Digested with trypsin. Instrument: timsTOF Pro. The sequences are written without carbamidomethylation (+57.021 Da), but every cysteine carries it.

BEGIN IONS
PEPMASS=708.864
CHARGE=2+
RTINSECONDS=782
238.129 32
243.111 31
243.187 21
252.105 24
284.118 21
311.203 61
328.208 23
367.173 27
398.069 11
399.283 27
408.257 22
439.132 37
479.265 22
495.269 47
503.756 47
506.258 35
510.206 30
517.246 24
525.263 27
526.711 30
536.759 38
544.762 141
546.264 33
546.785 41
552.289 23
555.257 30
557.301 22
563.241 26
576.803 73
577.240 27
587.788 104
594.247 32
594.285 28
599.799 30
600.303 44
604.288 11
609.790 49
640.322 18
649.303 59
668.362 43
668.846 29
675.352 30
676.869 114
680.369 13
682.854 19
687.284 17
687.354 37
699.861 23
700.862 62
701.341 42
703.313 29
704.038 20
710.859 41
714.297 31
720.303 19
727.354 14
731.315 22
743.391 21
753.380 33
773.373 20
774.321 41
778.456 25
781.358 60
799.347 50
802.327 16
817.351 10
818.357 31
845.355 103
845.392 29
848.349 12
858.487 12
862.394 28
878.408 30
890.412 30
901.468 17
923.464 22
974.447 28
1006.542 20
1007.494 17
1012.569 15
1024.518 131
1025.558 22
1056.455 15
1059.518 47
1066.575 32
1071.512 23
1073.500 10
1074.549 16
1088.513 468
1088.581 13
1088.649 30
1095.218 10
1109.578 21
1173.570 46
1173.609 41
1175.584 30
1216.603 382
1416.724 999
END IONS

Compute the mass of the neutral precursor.
1415.713 Da; that is (m/z − 1.00728) times 2.

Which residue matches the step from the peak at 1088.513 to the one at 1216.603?
The residue matching the gap of 128.090 is lysine (K), residue mass 128.095.

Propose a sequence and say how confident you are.
SLKPTM[Oxidation]FTHNPK
How sure: 98%

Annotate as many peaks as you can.
y4 (495.27); y6 (743.39); y7 (890.41); y9 (1088.51); y9^2 (544.76); y10 (1216.60); b9 (1059.52); b10 (1173.57); y8-17 (974.45); y9-64 (1024.52); y9-17 (1071.51); y10-18^2 (599.80); y10-17^2 (600.30); b3-18 (311.20); b4-18 (408.26); prec-64^2 (676.87); prec-18^2 (699.86); prec (1416.72); int. PTM[Oxidation]FTH (731.32)

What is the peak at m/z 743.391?
For m/z 743.391, the assignment is y6: the last 6 residues (FTHNPK), charge 1+.

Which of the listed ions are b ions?
b9 and b10.